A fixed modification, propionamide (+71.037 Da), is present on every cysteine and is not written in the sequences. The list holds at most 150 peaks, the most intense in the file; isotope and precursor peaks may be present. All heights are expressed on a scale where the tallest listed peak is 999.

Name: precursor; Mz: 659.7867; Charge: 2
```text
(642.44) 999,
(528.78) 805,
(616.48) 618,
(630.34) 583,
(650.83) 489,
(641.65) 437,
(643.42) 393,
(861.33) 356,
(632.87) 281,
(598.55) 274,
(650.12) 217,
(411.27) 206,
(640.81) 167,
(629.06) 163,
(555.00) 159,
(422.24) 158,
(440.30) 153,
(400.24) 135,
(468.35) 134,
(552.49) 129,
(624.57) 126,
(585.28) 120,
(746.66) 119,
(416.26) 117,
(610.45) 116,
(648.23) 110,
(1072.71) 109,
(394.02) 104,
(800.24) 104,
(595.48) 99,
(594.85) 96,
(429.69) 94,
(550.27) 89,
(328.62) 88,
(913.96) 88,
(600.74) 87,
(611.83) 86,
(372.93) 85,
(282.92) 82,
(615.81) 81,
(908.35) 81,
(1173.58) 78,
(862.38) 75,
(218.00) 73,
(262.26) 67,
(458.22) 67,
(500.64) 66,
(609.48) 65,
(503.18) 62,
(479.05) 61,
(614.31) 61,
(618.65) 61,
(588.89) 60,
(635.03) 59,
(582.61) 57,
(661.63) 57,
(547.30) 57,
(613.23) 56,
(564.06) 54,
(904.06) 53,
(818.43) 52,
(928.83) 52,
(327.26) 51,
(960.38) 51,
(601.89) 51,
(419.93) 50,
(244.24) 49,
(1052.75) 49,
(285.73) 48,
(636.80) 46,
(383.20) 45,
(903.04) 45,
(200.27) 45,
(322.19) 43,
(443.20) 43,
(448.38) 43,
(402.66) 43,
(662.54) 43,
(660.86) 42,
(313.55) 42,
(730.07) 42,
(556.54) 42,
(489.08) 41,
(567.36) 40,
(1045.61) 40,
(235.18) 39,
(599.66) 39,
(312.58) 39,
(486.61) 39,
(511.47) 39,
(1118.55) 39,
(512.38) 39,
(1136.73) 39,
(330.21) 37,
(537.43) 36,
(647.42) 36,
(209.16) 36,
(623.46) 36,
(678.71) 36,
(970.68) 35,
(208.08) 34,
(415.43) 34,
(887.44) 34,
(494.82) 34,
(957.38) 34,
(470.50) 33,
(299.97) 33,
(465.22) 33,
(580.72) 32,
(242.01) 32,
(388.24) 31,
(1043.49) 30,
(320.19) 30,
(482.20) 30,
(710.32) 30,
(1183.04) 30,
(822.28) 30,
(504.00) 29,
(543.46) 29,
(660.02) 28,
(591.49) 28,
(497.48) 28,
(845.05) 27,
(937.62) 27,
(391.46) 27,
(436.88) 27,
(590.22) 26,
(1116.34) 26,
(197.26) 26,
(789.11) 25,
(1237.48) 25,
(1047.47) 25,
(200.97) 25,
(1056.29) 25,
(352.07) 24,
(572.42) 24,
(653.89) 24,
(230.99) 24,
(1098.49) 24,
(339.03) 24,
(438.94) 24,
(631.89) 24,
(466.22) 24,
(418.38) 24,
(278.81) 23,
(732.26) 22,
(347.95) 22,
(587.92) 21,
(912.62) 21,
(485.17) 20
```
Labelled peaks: 861.33 (y7), 960.38 (y8 +V), 1047.47 (y9 +S), 1118.55 (y10 +A), 595.48 (y11++ +A), 458.22 (b5), 1043.49 (b10), 440.30 (b5-H2O), 650.83 (precursor-H2O++), 862.38 (y7 isotope)
Top candidate: EAASVDPEEDEK [high, 90%]
Modified residues: none; Formula: C53H83N13O26; Theoretical neutral mass: 1317.5572 Da; Precursor mass error: +1.2 ppm; Bond coverage: 6 of 11; Protein: SEC-C domain-containing protein (CPZ25_016850, A0A4P9CDZ7); Protein's organism: Eubacterium maltosivorans; Measured neutral mass: 1317.559 Da; Order not shown by the fragments: D6-D10, E11-K12

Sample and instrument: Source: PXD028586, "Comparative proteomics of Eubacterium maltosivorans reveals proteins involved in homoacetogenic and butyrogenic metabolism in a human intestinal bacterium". Sample from Eubacterium maltosivorans. The sample: material: cells; time: late exponential phase. Protein digestion was performed with trypsin. Run on LTQ Orbitrap, fragmented with CID. Fragment masses are of low resolution, good to about 0.5 m/z.